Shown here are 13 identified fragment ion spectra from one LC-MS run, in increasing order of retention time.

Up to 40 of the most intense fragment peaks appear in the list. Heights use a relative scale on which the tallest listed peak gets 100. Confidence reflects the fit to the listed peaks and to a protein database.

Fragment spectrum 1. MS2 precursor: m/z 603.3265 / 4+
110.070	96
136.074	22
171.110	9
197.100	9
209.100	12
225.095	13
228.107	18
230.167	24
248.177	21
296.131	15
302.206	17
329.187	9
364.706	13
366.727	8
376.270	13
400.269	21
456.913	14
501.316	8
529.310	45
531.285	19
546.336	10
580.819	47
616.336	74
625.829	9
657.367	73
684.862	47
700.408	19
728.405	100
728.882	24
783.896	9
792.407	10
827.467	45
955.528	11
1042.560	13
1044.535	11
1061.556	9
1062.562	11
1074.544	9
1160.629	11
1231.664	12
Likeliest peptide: (+229.16)-GIEQAVQSHAVAEEEARK(+229.16)
How sure: 0.99
Modified residues: a TMT 6/10/11-plex tag on the N-terminus and a TMT 6/10/11-plex tag on K18; Molecular formula: C97[13C]8H174N28[15N]2O34; Share of listed intensity explained: 87%; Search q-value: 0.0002
Assignments:
| m/z | ion |
|---|---|
| 728.405 | b5 |
| 110.070 | H immonium |
| 616.336 | y9^2+ |
| 657.367 | b4 |
| 580.819 | y8^2+ |
| 684.862 | y10^2+ |
| 827.467 | b6 |
| 529.310 | b3 |
| 230.167 | cleaved tag |
| 400.269 | b2 |
| 531.285 | y7^2+ |
| 700.408 | a5 |
| 302.206 | y3^2+ |
| 296.131 | internal-SHA |
| 456.913 | y10^3+ |
| 225.095 | internal-SH |
| 1042.560 | b8 |
| 376.270 | y1 |
| 209.100 | internal-HA |
| 1231.664 | y9 |
| 1062.562 | y7 isotope |
| 1160.629 | y8 |
| 1044.535 | y7-NH3 |
| 955.528 | b7 |
| 792.407 | y12^2+ |
| 171.110 | internal-AV |
| 1061.556 | y7 |
| 625.829 | b10^2+ |
| 197.100 | internal-SH-CO |
| 783.896 | y12-NH3^2+ |
| 366.727 | y4^2+ |
| 501.316 | a3 |

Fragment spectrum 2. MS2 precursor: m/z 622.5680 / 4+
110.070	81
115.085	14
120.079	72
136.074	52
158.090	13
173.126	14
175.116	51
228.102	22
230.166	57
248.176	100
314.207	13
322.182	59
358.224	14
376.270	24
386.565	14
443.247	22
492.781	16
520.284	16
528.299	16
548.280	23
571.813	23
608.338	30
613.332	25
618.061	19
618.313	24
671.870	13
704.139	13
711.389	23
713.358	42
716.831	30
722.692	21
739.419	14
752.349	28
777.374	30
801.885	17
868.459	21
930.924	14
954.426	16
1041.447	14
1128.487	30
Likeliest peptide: (+229.16)-QIREEVASTVSSSYRNEFR
How sure: 0.99
Modified residues: a TMT 6/10/11-plex tag on the N-terminus; Molecular formula: C103[13C]4H172N31[15N]O36; Share of listed intensity explained: 60%; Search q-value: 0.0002
Assignments:
| m/z | ion |
|---|---|
| 120.079 | F immonium |
| 322.182 | y2 |
| 230.166 | cleaved tag |
| 136.074 | Y immonium |
| 175.116 | y1 |
| 716.831 | y12^2+ |
| 1128.487 | y9-NH3 |
| 752.349 | y13^2+ |
| 613.332 | b9-H2O^2+ |
| 618.313 | parent-NH3^4+ |
| 571.813 | b8^2+ |
| 443.247 | b5^2+ |
| 722.692 | b17^3+ |
| 868.459 | b5-NH3 |
| 618.061 | parent-H2O^4+ |
| 801.885 | y14^2+ |
| 528.299 | b7^2+ |
| 492.781 | b6^2+ |
| 954.426 | y7-NH3 |
| 930.924 | y16^2+ |
| 739.419 | b4-NH3 |
| 358.224 | b1 |
| 158.090 | y1-NH3 |
| 671.870 | b10^2+ |
| 314.207 | b3^2+ |

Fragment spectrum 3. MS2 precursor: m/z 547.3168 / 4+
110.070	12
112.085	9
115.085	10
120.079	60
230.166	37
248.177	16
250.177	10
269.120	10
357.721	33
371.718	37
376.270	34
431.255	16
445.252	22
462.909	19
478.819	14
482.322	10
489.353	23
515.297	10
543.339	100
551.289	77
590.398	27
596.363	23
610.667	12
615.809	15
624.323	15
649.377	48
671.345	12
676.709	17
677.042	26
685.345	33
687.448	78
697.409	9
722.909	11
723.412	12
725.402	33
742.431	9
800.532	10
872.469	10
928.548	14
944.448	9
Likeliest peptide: (+229.16)-LRNEFPDERIPTLK(+229.16)
How sure: 0.99
Modified residues: a TMT 6/10/11-plex tag on the N-terminus and a TMT 6/10/11-plex tag on K14; Molecular formula: C93[13C]8H166N24[15N]2O27; Share of listed intensity explained: 78%; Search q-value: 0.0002
Assignments:
| m/z | ion |
|---|---|
| 543.339 | y7^2+ |
| 687.448 | y4 |
| 551.289 | b7^2+ |
| 120.079 | F immonium |
| 649.377 | y9^2+ |
| 371.718 | b4^2+ |
| 230.166 | cleaved tag |
| 376.270 | y1 |
| 725.402 | b4-NH3 |
| 685.345 | b9-NH3^2+ |
| 590.398 | y3 |
| 596.363 | b3-NH3 |
| 489.353 | y2 |
| 445.252 | b5^2+ |
| 462.909 | b9^3+ |
| 615.809 | b8^2+ |
| 478.819 | y6^2+ |
| 723.412 | y10^2+ isotope |
| 722.909 | y10^2+ |
| 250.177 | b2^2+ |
| 800.532 | y5 |
| 482.322 | b2-NH3 |
| 872.469 | b5-NH3 |
| 742.431 | b4 |
| 112.085 | R-NH3 immonium |

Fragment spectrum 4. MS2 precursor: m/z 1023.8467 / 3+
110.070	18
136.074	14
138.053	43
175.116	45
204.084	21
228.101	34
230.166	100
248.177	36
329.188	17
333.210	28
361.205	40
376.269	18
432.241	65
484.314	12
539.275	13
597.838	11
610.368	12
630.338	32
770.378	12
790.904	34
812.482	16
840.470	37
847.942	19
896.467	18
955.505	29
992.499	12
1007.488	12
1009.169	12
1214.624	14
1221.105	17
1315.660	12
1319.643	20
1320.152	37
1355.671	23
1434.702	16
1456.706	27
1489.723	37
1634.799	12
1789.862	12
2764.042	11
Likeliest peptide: (+229.16)-MAPTPIPTRSPSDSSTASTPIAEQIER
How sure: 0.90
Modified residues: a TMT 6/10/11-plex tag on the N-terminus; Molecular formula: C127[13C]4H218N35[15N]O46S; Share of listed intensity explained: 58%; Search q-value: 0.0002
Assignments:
| m/z | ion |
|---|---|
| 230.166 | cleaved tag |
| 432.241 | b2 |
| 175.116 | y1 |
| 361.205 | b1 |
| 1489.723 | y14 |
| 1320.152 | y25^2+ isotope |
| 840.470 | b6 |
| 790.904 | b13^2+ |
| 630.338 | b4 |
| 955.505 | y8 |
| 333.210 | a1 |
| 1319.643 | y25^2+ |
| 812.482 | a6 |
| 1214.624 | y11 |
| 539.275 | internal-PIAEQ |
| 1315.660 | y12 |
| 1007.488 | y19-H2O^2+ |
| 597.838 | b9^2+ |

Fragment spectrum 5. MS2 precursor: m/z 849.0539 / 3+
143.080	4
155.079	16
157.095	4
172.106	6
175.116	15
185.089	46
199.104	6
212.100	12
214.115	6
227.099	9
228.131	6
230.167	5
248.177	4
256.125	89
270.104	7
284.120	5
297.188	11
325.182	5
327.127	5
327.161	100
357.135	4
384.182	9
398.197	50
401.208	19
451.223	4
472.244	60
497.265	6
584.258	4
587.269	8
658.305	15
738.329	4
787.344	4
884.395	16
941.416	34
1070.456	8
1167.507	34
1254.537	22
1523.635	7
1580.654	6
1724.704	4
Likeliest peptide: (+42.01)-AAAAAVGPGLGSGPGDSPEGPEADAPER
How sure: 0.99
Modified residues: acetylation on the N-terminus; Molecular formula: C106H165N31O42; Share of listed intensity explained: 95%; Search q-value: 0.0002
Assignments:
| m/z | ion |
|---|---|
| 327.161 | b4 |
| 256.125 | b3 |
| 472.244 | y4 |
| 398.197 | b5 |
| 185.089 | b2 |
| 1167.507 | y11 |
| 941.416 | y9 |
| 1254.537 | y12 |
| 401.208 | y3 |
| 884.395 | y8 |
| 155.079 | internal-GP |
| 658.305 | y6 |
| 175.116 | y1 |
| 212.100 | internal-GPG |
| 227.099 | internal-PE |
| 384.182 | y3-NH3 |
| 1070.456 | y10 |
| 587.269 | y5 |
| 270.104 | internal-PGD |
| 1523.635 | y15 |
| 199.104 | internal-PE-CO |
| 214.115 | internal-AAA |
| 228.131 | a3 |
| 1580.654 | y16 |
| 497.265 | b6 |
| 327.127 | internal-GPGD |
| 284.120 | internal-PEG |
| 325.182 | internal-AVGP |
| 787.344 | y7 |
| 1724.704 | y18 |
| 143.080 | internal-AA |
| 584.258 | y11^2+ |
| 157.095 | a2 |
| 357.135 | internal-PGDS |

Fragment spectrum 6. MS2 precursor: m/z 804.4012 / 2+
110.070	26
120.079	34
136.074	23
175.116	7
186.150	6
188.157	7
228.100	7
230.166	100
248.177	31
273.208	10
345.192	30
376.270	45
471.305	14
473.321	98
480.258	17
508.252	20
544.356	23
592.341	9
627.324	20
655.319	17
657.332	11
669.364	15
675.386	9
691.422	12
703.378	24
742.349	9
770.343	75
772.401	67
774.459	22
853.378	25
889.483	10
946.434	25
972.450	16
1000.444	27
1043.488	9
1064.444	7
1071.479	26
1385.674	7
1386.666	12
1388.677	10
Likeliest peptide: (+229.16)-DYFDM(+15.99)FAPK(+229.16)
How sure: 0.99
Modified residues: a TMT 6/10/11-plex tag on the N-terminus, oxidation on M5 and a TMT 6/10/11-plex tag on K9; Molecular formula: C70[13C]8H112N12[15N]2O20S; Share of listed intensity explained: 73%; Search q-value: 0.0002
Assignments:
| m/z | ion |
|---|---|
| 230.166 | cleaved tag |
| 473.321 | y2 |
| 770.343 | b4 |
| 772.401 | parent-CH4SO^2+ |
| 376.270 | y1 |
| 120.079 | F immonium |
| 345.192 | b1 |
| 1000.444 | b6-CH4SO |
| 1071.479 | b7-CH4SO |
| 853.378 | b5-CH4SO |
| 544.356 | y3 |
| 136.074 | Y immonium |
| 774.459 | y5-CH4SO |
| 508.252 | b2 |
| 627.324 | a3 |
| 655.319 | b3 |
| 480.258 | a2 |
| 691.422 | y4 |
| 889.483 | y6-CH4SO |
| 742.349 | a4 |
| 1064.444 | b6 |

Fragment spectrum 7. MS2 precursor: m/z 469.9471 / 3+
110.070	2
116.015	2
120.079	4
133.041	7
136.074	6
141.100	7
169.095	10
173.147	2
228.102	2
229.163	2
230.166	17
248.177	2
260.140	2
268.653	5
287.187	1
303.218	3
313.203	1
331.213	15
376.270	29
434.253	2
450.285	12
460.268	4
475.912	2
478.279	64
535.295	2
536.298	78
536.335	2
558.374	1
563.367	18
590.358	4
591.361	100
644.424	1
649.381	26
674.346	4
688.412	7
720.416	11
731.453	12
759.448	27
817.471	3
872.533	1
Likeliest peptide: (+229.16)-TFLPALC(+57.02)K(+229.16)
How sure: 0.99
Modified residues: a TMT 6/10/11-plex tag on the N-terminus, carbamidomethylation on C7 and a TMT 6/10/11-plex tag on K8; Molecular formula: C60[13C]8H112N12[15N]2O15S; Share of listed intensity explained: 93%; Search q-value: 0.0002
Assignments:
| m/z | ion |
|---|---|
| 591.361 | b3 |
| 536.298 | y2 |
| 478.279 | b2 |
| 376.270 | y1 |
| 759.448 | b5 |
| 649.381 | y3 |
| 563.367 | a3 |
| 230.166 | cleaved tag |
| 331.213 | b1 |
| 450.285 | a2 |
| 731.453 | a5 |
| 720.416 | y4 |
| 169.095 | internal-PA |
| 688.412 | b4 |
| 141.100 | internal-PA-CO |
| 133.041 | C(cam) immonium |
| 268.653 | y2^2+ |
| 460.268 | b2-H2O |
| 120.079 | F immonium |
| 303.218 | a1 |
| 817.471 | y5 |
| 260.140 | y2-NH3^2+ |
| 872.533 | b6 |

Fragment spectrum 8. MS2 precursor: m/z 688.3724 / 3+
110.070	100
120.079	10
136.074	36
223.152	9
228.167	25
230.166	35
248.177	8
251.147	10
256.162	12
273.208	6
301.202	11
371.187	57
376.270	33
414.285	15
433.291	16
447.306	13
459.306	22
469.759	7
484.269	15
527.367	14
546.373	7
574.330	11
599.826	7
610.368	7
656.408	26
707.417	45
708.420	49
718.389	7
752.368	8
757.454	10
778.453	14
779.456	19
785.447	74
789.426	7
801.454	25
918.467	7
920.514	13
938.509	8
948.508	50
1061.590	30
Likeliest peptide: (+229.16)-AIIEEYLHLNDM(+15.99)K(+229.16)
How sure: 0.99
Modified residues: a TMT 6/10/11-plex tag on the N-terminus, oxidation on M12 and a TMT 6/10/11-plex tag on K13; Molecular formula: C87[13C]8H153N19[15N]2O27S; Share of listed intensity explained: 63%; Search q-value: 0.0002
Assignments:
| m/z | ion |
|---|---|
| 110.070 | H immonium |
| 785.447 | b5 |
| 948.508 | b6 |
| 136.074 | Y immonium |
| 230.166 | cleaved tag |
| 376.270 | y1 |
| 1061.590 | b7 |
| 656.408 | b4 |
| 801.454 | y5-CH4SO |
| 459.306 | y2-CH4SO |
| 414.285 | b2 |
| 527.367 | b3 |
| 920.514 | a6 |
| 574.330 | y3-CH4SO |
| 301.202 | b1 |
| 757.454 | a5 |
| 251.147 | internal-LH |
| 223.152 | internal-LH-CO |
| 938.509 | y6-CH4SO |
| 752.368 | y4 |
| 599.826 | b8^2+ |
| 273.208 | a1 |

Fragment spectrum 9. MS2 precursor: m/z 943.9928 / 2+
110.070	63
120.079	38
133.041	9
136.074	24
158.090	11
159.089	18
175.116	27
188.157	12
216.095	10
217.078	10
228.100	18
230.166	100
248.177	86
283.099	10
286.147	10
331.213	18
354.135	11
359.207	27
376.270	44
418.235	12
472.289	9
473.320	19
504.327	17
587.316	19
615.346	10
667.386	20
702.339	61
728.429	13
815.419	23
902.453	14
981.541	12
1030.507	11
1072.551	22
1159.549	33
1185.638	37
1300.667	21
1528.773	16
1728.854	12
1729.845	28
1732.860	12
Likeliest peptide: (+229.16)-ELDDISQEIAQLQR
How sure: 0.99
Modified residues: a TMT 6/10/11-plex tag on the N-terminus; Molecular formula: C77[13C]4H136N21[15N]O29; Share of listed intensity explained: 50%; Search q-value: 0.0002
Assignments:
| m/z | ion |
|---|---|
| 230.166 | cleaved tag |
| 702.339 | b4 |
| 1185.638 | y10 |
| 1159.549 | b8 |
| 175.116 | y1 |
| 359.207 | b1 |
| 815.419 | b5 |
| 1072.551 | y9 |
| 1300.667 | y11 |
| 587.316 | b3 |
| 331.213 | a1 |
| 1528.773 | y13 |
| 902.453 | b6 |
| 728.429 | y6 |
| 1030.507 | b7 |
| 158.090 | y1-NH3 |
| 615.346 | y5 |
| 286.147 | y2-NH3 |
| 472.289 | b2 |

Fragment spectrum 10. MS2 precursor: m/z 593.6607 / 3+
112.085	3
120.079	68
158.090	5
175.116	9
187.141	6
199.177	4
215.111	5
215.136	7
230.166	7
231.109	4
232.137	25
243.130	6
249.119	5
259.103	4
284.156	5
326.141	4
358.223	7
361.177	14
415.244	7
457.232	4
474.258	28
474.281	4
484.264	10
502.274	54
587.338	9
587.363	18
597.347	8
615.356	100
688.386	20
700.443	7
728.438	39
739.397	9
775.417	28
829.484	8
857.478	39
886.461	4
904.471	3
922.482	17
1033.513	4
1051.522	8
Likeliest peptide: (+229.16)-QGSLIEFSTILEGR
How sure: 0.99
Modified residues: a TMT 6/10/11-plex tag on the N-terminus; Molecular formula: C76[13C]4H132N19[15N]O25; Share of listed intensity explained: 94%; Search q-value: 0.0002
Assignments:
| m/z | ion |
|---|---|
| 615.356 | b4 |
| 120.079 | F immonium |
| 502.274 | b3 |
| 728.438 | b5 |
| 857.478 | b6 |
| 474.258 | y4 |
| 775.417 | y7 |
| 232.137 | y2 |
| 688.386 | y6 |
| 587.363 | a4 |
| 922.482 | y8 |
| 361.177 | y3 |
| 484.264 | b3-H2O |
| 587.338 | y5 |
| 175.116 | y1 |
| 597.347 | b4-H2O |
| 829.484 | a6 |
| 1051.522 | y9 |
| 230.166 | cleaved tag |
| 415.244 | b2 |
| 700.443 | a5 |
| 215.136 | internal-TI |
| 358.223 | b1 |
| 243.130 | internal-IE |
| 187.141 | internal-TI-CO |
| 158.090 | y1-NH3 |
| 215.111 | y2-NH3 |
| 474.281 | a3 |
| 1033.513 | y9-H2O |
| 457.232 | y4-NH3 |
| 112.085 | R-NH3 immonium |
| 904.471 | y8-H2O |

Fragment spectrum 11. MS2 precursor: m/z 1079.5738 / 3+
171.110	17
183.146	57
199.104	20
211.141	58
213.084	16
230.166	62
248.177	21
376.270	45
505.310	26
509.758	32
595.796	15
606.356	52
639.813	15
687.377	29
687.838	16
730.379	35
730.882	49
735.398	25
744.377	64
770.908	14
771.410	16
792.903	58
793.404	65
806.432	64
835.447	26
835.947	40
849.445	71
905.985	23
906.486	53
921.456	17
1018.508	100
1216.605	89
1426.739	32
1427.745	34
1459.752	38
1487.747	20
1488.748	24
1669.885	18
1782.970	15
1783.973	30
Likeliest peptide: (+229.16)-LTQDSRMESPIPILPLPTPDAETEK(+229.16)
How sure: 0.99
Modified residues: a TMT 6/10/11-plex tag on the N-terminus and a TMT 6/10/11-plex tag on K25; Molecular formula: C137[13C]8H240N32[15N]2O46S; Share of listed intensity explained: 78%; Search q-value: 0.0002
Assignments:
| m/z | ion |
|---|---|
| 1018.508 | y7 |
| 1216.605 | y9 |
| 849.445 | b13^2+ |
| 793.404 | b12^2+ isotope |
| 744.377 | b11^2+ |
| 806.432 | y5 |
| 230.166 | cleaved tag |
| 211.141 | internal-PI |
| 792.903 | b12^2+ |
| 183.146 | internal-PI-CO |
| 606.356 | y3 |
| 376.270 | y1 |
| 1459.752 | a11 |
| 1427.745 | y11 isotope |
| 1426.739 | y11 |
| 509.758 | y7^2+ |
| 687.377 | b4 |
| 505.310 | y2 |
| 735.398 | y4 |
| 1488.748 | b11 isotope |
| 905.985 | b14^2+ |
| 1487.747 | b11 |
| 199.104 | internal-PT |
| 171.110 | internal-PT-CO |
| 921.456 | y6 |
| 213.084 | internal-PD |
| 687.838 | b10^2+ |
| 595.796 | b8^2+ |

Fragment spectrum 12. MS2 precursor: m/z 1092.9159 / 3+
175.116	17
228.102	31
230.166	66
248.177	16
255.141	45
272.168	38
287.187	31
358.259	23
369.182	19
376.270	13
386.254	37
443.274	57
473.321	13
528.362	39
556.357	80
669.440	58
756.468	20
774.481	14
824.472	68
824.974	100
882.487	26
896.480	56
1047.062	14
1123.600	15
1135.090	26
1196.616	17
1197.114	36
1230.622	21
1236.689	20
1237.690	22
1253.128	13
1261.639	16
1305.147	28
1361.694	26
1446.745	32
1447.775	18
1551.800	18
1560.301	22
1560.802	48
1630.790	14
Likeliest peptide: (+229.16)-GVGIISEGNETVEDIAARLNIPVSQVNPR
How sure: 0.90
Modified residues: a TMT 6/10/11-plex tag on the N-terminus; Molecular formula: C138[13C]4H239N40[15N]O47; Share of listed intensity explained: 69%; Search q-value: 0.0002
Assignments:
| m/z | ion |
|---|---|
| 824.974 | y15^2+ isotope |
| 556.357 | b4 |
| 824.472 | y15^2+ |
| 230.166 | cleaved tag |
| 669.440 | b5 |
| 443.274 | b3 |
| 896.480 | y8 |
| 255.141 | y2-NH3 |
| 528.362 | a4 |
| 272.168 | y2 |
| 386.254 | b2 |
| 1197.114 | y22^2+ isotope |
| 287.187 | b1 |
| 358.259 | a2 |
| 1237.690 | y11 isotope |
| 756.468 | b6 |
| 1236.689 | y11 |
| 369.182 | y3-NH3 |
| 1551.800 | b28^2+ |
| 1196.616 | y22^2+ |
| 175.116 | y1 |
| 1123.600 | y10 |

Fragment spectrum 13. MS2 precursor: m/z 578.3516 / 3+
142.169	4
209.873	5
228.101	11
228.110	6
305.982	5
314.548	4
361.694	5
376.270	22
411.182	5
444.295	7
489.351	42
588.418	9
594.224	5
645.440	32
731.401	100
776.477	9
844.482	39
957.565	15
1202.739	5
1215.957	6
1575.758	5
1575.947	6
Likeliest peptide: (+229.16)-TLATDILMGVLK(+229.16)
How sure: 0.99
Modified residues: a TMT 6/10/11-plex tag on the N-terminus and a TMT 6/10/11-plex tag on K12; Molecular formula: C73[13C]8H143N15[15N]2O21S; Share of listed intensity explained: 79%; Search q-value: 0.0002
Assignments:
| m/z | ion |
|---|---|
| 731.401 | b5 |
| 489.351 | y2 |
| 844.482 | b6 |
| 645.440 | y4 |
| 376.270 | y1 |
| 957.565 | b7 |
| 776.477 | y5 |
| 588.418 | y3 |
| 444.295 | b2 |

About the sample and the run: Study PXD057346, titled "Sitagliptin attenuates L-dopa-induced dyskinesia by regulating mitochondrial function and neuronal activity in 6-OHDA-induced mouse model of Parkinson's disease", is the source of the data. Sample source (organism): Mus musculus. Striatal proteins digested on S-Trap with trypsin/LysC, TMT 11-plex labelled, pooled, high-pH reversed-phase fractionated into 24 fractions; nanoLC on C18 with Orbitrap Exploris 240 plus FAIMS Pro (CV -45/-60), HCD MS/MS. The sample: run type: fraction series; material: striatum; mixed conditions: vehicle + L-dopa and sitagliptin + L-dopa; fraction: fraction 07. Cleaved with trypsin. Fragmentation by HCD; spectra measured on Orbitrap Exploris 240.